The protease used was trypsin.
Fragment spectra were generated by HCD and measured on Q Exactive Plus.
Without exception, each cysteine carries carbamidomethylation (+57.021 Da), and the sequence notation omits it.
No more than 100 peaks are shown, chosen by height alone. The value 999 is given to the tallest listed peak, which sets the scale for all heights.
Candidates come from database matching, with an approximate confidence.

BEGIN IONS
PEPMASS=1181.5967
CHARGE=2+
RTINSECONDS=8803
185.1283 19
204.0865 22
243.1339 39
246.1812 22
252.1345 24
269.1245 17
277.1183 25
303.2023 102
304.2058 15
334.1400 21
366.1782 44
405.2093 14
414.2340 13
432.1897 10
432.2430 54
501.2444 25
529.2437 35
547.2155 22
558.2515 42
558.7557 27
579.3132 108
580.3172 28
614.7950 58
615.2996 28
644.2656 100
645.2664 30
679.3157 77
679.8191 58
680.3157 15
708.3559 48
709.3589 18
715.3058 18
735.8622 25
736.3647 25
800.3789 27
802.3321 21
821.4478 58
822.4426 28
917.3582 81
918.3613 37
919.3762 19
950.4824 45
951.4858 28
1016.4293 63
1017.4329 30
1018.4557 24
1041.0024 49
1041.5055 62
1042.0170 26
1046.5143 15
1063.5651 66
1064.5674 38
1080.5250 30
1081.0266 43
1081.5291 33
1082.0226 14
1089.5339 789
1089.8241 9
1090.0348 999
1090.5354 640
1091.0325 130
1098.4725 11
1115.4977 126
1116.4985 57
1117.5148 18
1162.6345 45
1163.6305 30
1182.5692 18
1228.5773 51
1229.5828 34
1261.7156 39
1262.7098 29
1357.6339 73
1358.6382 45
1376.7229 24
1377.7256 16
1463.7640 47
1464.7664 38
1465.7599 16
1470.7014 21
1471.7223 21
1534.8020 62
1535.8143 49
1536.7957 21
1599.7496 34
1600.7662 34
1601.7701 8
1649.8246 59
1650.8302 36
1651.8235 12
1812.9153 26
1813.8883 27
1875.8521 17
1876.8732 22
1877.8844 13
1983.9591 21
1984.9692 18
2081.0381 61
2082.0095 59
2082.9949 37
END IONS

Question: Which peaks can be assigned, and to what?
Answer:
246.1812 → y(2) +VK
303.2023 → y(3) +G
432.2430 → y(4) +E
579.3132 → y(5) +F
708.3559 → y(6) +E
821.4478 → y(7) +L
950.4824 → y(8) +E
1063.5651 → y(9) +L
1162.6345 → y(10) +V
1376.7229 → y(12) +DV
1463.7640 → y(13) +S
1534.8020 → y(14) +A
1649.8246 → y(15) +D
1983.9591 → y(18) +GNY
1041.0024 → y(19)++ +P
1089.5339 → y(20)++ +P
185.1283 → b(2) +IA
414.2340 → y(4)-H2O
1080.5250 → y(20)-H2O++
243.1339 → internal LE
252.1345 → internal PPG
269.1245 → internal PGN
277.1183 → internal EF
334.1400 → internal FEG
366.1782 → internal PPGN
432.1897 → internal PGNY
529.2437 → internal PPGNY
547.2155 → internal PGNYD
644.2656 → internal PPGNYD
304.2058 → y(3) 13C
580.3172 → y(5) 13C
645.2664 → internal PPGNYD 13C
709.3589 → y(6) 13C
951.4858 → y(8) 13C
1041.5055 → y(19)++ 13C
1064.5674 → y(9) 13C
1081.0266 → y(20)-H2O++ 13C
1081.5291 → y(20)-H2O++ 13C2
1082.0226 → y(20)-H2O++ 13C3
1090.0348 → y(20)++ 13C
1090.5354 → y(20)++ 13C2
1091.0325 → y(20)++ 13C3
1163.6305 → y(10) 13C
1377.7256 → y(12) 13C
1464.7664 → y(13) 13C
1465.7599 → y(13) 13C2
1535.8143 → y(14) 13C
1650.8302 → y(15) 13C
1651.8235 → y(15) 13C2
1984.9692 → y(18) 13C

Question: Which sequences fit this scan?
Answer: IAPPGNYDASDVVLELEFEGVK, 0.99

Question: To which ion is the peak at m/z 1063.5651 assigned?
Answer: m/z 1063.5651 corresponds to y(9), i.e. the last 9 residues (LELEFEGVK), charge 1+.

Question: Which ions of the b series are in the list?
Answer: b2.

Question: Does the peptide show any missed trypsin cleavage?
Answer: No missed sites.

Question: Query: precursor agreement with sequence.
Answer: m/z (calc) = 1181.5943; error = +2.0 ppm.